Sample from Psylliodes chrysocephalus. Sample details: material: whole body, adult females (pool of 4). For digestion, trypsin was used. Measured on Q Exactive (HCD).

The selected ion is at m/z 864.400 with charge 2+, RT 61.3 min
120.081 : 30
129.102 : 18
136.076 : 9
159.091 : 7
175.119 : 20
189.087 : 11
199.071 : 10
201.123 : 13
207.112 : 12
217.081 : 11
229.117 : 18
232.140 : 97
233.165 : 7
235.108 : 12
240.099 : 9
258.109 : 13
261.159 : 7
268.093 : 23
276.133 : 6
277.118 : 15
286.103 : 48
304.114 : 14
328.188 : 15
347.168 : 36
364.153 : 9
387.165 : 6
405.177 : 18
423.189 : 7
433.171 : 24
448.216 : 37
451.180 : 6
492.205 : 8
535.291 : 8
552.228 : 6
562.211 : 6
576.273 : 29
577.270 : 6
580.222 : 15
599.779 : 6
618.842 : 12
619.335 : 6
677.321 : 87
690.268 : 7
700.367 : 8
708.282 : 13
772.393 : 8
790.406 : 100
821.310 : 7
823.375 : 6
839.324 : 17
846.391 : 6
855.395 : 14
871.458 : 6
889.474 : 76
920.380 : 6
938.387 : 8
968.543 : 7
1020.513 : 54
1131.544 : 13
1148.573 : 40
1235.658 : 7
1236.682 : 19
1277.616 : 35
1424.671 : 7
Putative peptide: DTSFEQMVLTQTN(+0.98)GR
ID confidence: secure
Other possibilities: n/a
Mods: deamidation on N13 | Intensity explained: 82% | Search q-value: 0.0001 | Organism: Psylliodes chrysocephalus | Precursor neutral mass: 1726.785 Da | Order taken from the database: D1-T2
Fragment annotation: 120.081 (Imm-F) | 175.119 (y1+) | 189.087 (a2+) | 199.071 (b2-H2O+) | 207.112 (internal SF-CO) | 217.081 (b2+) | 232.140 (y2+) | 235.108 (internal SF) | 240.099 (internal EQ-H2O) | 258.109 (internal EQ) | 277.118 (internal FE) | 286.103 (b3-H2O+) | 304.114 (b3+) | 347.168 (y3+) | 364.153 (internal SFE) | 387.165 (internal FEQ-H2O) | 405.177 (internal FEQ) | 423.189 (a4+) | 433.171 (b4-H2O+) | 448.216 (y4+) | 451.180 (b4+) | 492.205 (internal SFEQ) | 552.228 (a5+) | 562.211 (b5-H2O+) | 576.273 (y5+) | 580.222 (b5+) | 677.321 (y6+) | 690.268 (b6-H2O+) | 708.282 (b6+) | 772.393 (y7-H2O+) | 790.406 (y7+) | 821.310 (b7-H2O+) | 839.324 (b7+) | 855.395 (p-H2O++) | 871.458 (y8-H2O+) | 889.474 (y8+) | 920.380 (b8-H2O+) | 938.387 (b8+) | 1020.513 (y9+) | 1131.544 (y10-NH3+) | 1148.573 (y10+) | 1277.616 (y11+)